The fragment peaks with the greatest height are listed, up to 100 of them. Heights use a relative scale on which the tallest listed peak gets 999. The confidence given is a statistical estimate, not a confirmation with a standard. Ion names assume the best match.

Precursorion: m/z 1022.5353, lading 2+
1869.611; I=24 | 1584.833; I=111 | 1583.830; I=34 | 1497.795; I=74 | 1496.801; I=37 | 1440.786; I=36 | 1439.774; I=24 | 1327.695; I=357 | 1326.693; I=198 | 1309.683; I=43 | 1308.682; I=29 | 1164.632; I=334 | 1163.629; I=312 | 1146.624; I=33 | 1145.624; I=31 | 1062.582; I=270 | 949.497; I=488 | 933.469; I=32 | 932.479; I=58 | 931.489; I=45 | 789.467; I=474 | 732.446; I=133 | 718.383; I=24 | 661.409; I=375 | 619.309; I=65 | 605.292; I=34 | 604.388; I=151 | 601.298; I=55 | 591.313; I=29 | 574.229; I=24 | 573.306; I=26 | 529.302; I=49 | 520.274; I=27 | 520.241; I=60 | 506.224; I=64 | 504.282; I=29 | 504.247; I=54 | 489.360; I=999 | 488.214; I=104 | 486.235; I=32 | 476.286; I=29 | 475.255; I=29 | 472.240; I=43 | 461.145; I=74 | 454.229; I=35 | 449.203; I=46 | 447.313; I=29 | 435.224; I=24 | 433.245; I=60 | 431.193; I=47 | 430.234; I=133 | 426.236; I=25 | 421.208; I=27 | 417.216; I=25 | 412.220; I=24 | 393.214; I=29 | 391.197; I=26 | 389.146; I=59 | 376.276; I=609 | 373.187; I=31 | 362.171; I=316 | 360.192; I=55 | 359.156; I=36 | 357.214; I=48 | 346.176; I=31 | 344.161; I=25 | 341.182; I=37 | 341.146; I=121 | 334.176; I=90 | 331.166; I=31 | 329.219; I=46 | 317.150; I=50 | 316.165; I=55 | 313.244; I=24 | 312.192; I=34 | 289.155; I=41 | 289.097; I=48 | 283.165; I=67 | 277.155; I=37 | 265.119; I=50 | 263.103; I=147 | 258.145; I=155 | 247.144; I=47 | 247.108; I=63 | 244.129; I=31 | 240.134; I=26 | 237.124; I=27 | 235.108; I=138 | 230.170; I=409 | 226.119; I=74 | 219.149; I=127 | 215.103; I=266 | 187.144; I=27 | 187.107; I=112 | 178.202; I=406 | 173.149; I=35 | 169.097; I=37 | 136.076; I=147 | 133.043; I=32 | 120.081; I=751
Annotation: 376.28 (y1 +K(tmt)), 489.36 (y2 +I), 604.39 (y3 +D), 661.41 (y4 +G), 732.45 (y5 +A), 789.47 (y6 +G), 949.50 (y7 +C(cam)), 1062.58 (y8 +L), 1163.63 (y9 +T), 1326.69 (y10 +Y), 1439.77 (y11 +L), 1496.80 (y12 +G), 1583.83 (y13 +S), 215.10 (b2 +VD), 362.17 (b3 +F), 605.29 (b6 +VSG), 718.38 (b7 +L), 931.49 (y7-H2O), 932.48 (y7-NH3), 1145.62 (y9-H2O), 1308.68 (y10-H2O), 344.16 (b3-H2O), 187.11 (a2), 334.18 (a3), 219.15 (int FV-CO), 226.12 (int VSG-H2O), 235.11 (int DF-CO), 237.12 (int YT-CO), 240.13 (int SGL-H2O), 244.13 (int VSG), 247.11 (int YT-H2O), 247.14 (int FV), 258.15 (int SGL), 263.10 (int DF), 265.12 (int YT), 277.16 (int LY), 289.10 (int C(cam)GA), 357.21 (int VSGL), 391.20 (int FVSG), 421.21 (int SGLY), 435.22 (int GLYT), 449.20 (int DFVS), 120.08 (F immonium), 133.04 (C(cam) immonium), 136.08 (Y immonium), 230.17 (intact tag), 1146.62 (y9-H2O iso1), 1164.63 (y9 iso1), 1309.68 (y10-H2O iso1), 1440.79 (y11 iso1)
Top candidate: VDFVSGLYTLC(cam)GAGDIK(tmt)
Chance of being right: 99%
PTMs: carbamidomethylation on C11 and a TMT 6/10/11-plex tag on K17; Mass error: +0.5 ppm; Cleavages seen: 15 of 16; Protein's organism: Mus musculus; Observed mass: 2043.056 Da; Order not shown by the fragments: V1-D2

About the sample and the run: In terms of species, the sample is from Mus musculus. The proteins were cleaved with trypsin. The peptide ions were fragmented by HCD; the mass spectrometer was Orbitrap Fusion Lumos.